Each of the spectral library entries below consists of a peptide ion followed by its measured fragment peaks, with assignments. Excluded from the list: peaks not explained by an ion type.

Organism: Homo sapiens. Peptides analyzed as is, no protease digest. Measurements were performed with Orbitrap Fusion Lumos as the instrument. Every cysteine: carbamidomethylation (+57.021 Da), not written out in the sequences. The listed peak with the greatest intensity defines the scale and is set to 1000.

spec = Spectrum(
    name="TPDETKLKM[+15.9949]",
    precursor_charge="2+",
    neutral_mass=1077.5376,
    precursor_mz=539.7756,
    ms2={166.053: (47, "y1"), 171.113: (47, "a2"), 199.108: (47, "b2"), 294.148: (23, "y2"), 314.134: (23, "b3"), 443.177: (24, "b4"), 636.376: (29, "y5"), 765.417: (39, "y6"), 767.397: (18, "b7-H2O"), 785.403: (29, "b7"), 880.445: (230, "y7"), 913.498: (135, "b8"), 959.489: (46, "y8-H2O"), 977.497: (548, "y8"), 1078.543: (1000, "precursor")}
)
Match probability: 99%

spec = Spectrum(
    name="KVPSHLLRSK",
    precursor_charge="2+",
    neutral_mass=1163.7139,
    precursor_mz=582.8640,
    ms2={129.102: (141, "y1-H2O"), 228.170: (25, "b2"), 503.329: (12, "y4"), 616.413: (17, "y5"), 753.472: (47, "y6"), 840.505: (34, "y7"), 919.546: (30, "y8-H2O"), 937.556: (1000, "y8"), 1036.626: (138, "y9"), 1164.719: (946, "precursor")}
)
Match probability: 99%

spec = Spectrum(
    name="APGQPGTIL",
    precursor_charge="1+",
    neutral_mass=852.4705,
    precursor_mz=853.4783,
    ms2={101.071: (26, "immonium Q"), 141.102: (64, "a2"), 169.097: (106, "b2"), 226.118: (68, "b3"), 238.118: (111, "internal-PGT-H2O"), 256.128: (380, "internal-PGT"), 283.140: (434, "internal-PGQ"), 326.181: (139, "a4"), 354.177: (335, "b4"), 369.213: (283, "internal-PGTI"), 451.228: (51, "b5"), 482.296: (162, "y5-H2O"), 500.307: (1000, "y5"), 538.259: (51, "internal-PGQPGT"), 591.287: (85, "b7-H2O"), 609.299: (84, "b7"), 610.355: (111, "y6-H2O"), 694.385: (78, "a8"), 722.376: (62, "b8")}
)
Match probability: 99%